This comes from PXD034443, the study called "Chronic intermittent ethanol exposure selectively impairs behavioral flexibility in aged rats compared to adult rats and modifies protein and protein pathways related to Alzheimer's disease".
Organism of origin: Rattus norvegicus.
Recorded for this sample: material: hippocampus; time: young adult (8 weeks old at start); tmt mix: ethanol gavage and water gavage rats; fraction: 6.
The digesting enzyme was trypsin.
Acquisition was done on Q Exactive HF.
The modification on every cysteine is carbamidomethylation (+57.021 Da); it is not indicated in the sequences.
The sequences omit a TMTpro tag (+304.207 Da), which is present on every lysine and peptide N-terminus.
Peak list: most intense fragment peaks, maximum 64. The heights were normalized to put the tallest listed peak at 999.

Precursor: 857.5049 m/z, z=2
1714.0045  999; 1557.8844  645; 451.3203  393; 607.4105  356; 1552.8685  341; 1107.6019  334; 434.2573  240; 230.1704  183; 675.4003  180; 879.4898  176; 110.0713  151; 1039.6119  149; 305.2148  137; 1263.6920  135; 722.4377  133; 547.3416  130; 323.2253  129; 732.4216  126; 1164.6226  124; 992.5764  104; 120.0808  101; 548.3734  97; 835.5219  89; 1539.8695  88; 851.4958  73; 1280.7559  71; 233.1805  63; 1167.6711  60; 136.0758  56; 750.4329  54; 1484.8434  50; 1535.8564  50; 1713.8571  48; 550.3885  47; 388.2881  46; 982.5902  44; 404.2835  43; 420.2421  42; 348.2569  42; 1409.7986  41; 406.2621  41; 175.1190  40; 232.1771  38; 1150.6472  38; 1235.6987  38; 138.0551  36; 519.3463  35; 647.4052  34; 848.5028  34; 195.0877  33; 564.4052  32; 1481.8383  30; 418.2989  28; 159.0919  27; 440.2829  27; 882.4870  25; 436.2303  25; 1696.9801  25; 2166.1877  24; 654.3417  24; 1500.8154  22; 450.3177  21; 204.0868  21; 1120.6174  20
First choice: ELQGFLDGVK
Confidence in the match: very high, 99%
PTMs: only the fixed ones; Formula: C66[13C]14H130N14[15N]4O22; Calculated mass: 1712.9958 Da; Measured neutral mass: 1712.995 Da; Order taken from the database: none
Interpreted peaks:
m/z 451.3203: y(1)
m/z 550.3885: y(2)
m/z 607.4105: y(3)
m/z 722.4377: y(4)
m/z 835.5219: y(5)
m/z 982.5902: y(6)
m/z 1039.6119: y(7)
m/z 1167.6711: y(8)
m/z 1280.7559: y(9)
m/z 434.2573: b(1)
m/z 547.3416: b(2)
m/z 675.4003: b(3)
m/z 732.4216: b(4)
m/z 879.4898: b(5)
m/z 992.5764: b(6)
m/z 1107.6019: b(7)
m/z 1164.6226: b(8)
m/z 1263.6920: b(9)
m/z 1150.6472: y(8)-NH3
m/z 406.2621: a(1)
m/z 519.3463: a(2)
m/z 647.4052: a(3)
m/z 851.4958: a(5)
m/z 1235.6987: a(9)
m/z 848.5028: parent-H2O++
m/z 1714.0045: parent
m/z 120.0808: imm(F)
m/z 305.2148: whole tag